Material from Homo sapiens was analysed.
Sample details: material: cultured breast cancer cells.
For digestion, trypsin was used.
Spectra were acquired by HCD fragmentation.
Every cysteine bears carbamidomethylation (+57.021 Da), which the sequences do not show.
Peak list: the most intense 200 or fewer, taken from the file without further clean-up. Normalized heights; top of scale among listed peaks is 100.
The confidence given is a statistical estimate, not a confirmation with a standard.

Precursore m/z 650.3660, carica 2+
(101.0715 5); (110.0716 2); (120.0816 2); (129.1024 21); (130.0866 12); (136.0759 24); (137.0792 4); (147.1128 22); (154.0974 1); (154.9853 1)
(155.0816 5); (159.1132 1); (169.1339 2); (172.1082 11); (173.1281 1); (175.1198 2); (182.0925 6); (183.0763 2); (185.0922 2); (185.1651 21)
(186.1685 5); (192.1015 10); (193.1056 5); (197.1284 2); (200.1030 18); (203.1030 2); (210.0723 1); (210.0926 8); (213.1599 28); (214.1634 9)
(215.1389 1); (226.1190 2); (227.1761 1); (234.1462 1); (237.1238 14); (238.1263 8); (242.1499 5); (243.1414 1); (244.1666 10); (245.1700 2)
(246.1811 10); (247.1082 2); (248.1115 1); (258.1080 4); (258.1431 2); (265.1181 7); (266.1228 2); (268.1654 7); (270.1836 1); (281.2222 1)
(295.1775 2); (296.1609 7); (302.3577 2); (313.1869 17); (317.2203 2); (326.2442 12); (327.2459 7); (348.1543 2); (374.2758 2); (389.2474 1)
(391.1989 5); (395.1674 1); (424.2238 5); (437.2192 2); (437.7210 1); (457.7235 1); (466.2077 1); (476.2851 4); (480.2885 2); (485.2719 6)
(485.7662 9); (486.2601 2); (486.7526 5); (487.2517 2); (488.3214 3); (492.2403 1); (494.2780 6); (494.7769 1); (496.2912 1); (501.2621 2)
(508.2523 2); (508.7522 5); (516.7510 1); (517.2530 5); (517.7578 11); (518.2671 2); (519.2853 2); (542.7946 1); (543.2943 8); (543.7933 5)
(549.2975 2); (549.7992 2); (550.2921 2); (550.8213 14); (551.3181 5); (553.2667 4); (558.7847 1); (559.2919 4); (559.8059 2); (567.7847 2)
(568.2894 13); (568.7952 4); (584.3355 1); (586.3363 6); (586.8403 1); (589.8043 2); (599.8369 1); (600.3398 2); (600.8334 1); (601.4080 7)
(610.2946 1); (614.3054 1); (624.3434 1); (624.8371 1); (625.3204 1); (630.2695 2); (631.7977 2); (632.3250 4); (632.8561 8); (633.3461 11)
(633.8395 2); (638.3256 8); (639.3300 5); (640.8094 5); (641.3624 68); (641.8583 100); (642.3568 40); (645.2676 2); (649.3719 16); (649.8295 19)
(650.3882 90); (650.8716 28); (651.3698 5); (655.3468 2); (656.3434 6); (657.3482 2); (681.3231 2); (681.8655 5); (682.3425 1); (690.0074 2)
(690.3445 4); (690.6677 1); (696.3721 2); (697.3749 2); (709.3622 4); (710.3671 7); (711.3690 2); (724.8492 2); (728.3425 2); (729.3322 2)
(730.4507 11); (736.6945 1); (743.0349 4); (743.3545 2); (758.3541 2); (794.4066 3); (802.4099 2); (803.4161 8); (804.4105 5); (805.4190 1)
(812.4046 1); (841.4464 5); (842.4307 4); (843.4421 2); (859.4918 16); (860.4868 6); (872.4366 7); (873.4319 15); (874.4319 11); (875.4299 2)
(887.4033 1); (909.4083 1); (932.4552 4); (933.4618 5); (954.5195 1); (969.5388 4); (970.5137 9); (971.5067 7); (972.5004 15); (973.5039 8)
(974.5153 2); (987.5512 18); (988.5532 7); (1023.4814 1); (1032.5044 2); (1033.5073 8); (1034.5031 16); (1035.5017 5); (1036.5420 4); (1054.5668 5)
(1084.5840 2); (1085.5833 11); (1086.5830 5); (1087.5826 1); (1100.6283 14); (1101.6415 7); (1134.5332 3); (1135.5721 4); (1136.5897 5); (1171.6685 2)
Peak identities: 147.1128 is y1, 246.1811 is y2, 374.2758 is y3, 488.3214 is y4, 601.4080 is y5, 730.4507 is y6, 859.4918 is y7, 987.5512 is y8, 494.2780 is y8(2+), 1100.6283 is y9, 550.8213 is y9(2+), 1171.6685 is y10, 586.3363 is y10(2+), 200.1030 is b2, 313.1869 is b3, 812.4046 is b7, 1054.5668 is b9, 129.1024 is y1-18, 130.0866 is y1-17, 969.5388 is y8-18, 970.5137 is y8-17, 485.2719 is y8-18(2+), 485.7662 is y8-17(2+), 182.0925 is b2-18, 183.0763 is b2-17, 295.1775 is b3-18, 296.1609 is b3-17, 424.2238 is b4-17, 553.2667 is b5-17, 681.3231 is b6-18, 794.4066 is b7-18, 1036.5420 is b9-18, 1136.5897 is b10-17, 101.0715 is a1, 172.1082 is a2, 641.3624 is prec-18(2+), 641.8583 is prec-17(2+), 242.1499 is IQ internal, 258.1080 is QE internal, 494.7769 is y8(2+)+i, 551.3181 is y9(2+)+i, 586.8403 is y10(2+)+i, 642.3568 is prec-17(2+)+i, 988.5532 is y8+i
Possible identities: {"QAIQEELNKVK": "99%"}
Elemental formula: C56H98N16O19
Monoisotopic mass: 1298.7194 Da
Mass error: -1.5 ppm
Backbone bonds with an ion: 10 of 10
Source protein: Serine/threonine-protein kinase MRCK alpha (CDC42BPA, Q5VT25)
Protein's organism: Homo sapiens
Precursor neutral mass: 1298.717 Da